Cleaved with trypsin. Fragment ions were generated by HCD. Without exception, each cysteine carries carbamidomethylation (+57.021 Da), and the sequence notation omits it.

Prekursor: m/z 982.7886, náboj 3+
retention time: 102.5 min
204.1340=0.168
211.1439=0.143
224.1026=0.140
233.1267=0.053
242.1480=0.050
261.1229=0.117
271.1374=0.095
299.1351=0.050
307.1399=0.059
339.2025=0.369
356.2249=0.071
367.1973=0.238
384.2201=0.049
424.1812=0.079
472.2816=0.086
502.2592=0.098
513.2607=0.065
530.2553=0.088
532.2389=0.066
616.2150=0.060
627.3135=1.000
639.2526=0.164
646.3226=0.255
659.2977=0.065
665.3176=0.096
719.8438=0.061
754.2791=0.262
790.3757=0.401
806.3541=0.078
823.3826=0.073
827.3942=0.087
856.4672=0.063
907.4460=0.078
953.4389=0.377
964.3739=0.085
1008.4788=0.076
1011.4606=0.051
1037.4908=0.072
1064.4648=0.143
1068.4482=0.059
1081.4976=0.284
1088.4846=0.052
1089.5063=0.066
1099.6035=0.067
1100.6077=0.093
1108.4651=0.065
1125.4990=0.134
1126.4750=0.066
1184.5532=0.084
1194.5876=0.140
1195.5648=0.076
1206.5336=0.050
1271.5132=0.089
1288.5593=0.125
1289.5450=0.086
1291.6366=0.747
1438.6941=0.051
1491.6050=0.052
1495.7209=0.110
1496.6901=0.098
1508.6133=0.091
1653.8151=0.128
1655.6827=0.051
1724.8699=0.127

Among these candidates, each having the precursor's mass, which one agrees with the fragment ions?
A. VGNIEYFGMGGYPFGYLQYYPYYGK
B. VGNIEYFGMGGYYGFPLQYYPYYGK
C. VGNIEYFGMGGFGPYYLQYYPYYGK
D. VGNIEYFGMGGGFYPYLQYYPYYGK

Chosen: B (VGNIEYFGMGGYYGFPLQYYPYYGK). b and y ion matches: 15 for A, 20 for B, 14 for C and 14 for D.

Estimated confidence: confident
Annotated peaks: y2 (204.13); int(PL) (211.14); int(YP-CO) (233.13); int(LQ) (242.15); int(YP) (261.12); b3 (271.14); int(PLQ) (339.20); y3 (367.20); b4 (384.22); b5 (513.26); y4 (530.26); y5 (627.31); y10++ (646.32); b6-NH3 (659.30); y11++ (719.84); y6 (790.38); b7 (823.38); y7 (953.44); b9 (1011.46); y8-NH3 (1064.46); y8 (1081.50); b11-NH3 (1108.47); b11 (1125.50); y9 (1194.59); b12 (1288.56); y10 (1291.64); y11 (1438.69); b14-NH3 (1491.61); y12 (1495.72)